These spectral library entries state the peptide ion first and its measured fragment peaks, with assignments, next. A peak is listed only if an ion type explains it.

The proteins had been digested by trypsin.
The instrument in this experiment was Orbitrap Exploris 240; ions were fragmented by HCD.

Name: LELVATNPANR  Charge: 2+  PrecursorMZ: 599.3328
143.119 ... 38 int(VA-CO); 171.113 ... 35 int(VA); 175.120 ... 149 y1; 185.165 ... 222 int(LV-CO); 213.160 ... 85 int(LV)
215.139 ... 430 a2; 243.134 ... 913 b2; 283.140 ... 35 int(NPA); 284.197 ... 48 int(LVA); 342.204 ... 33 int(ELV)
356.219 ... 279 b3; 440.228 ... 101 y4-NH3; 457.252 ... 277 y4; 554.270 ... 37 y5-NH3; 571.297 ... 176 y5
672.344 ... 397 y6; 725.373 ... 50 y7-H2O; 726.357 ... 53 y7-NH3; 743.380 ... 999 y7; 842.449 ... 508 y8
955.539 ... 365 y9; 1084.574 ... 61 y10
Match confidence: 99%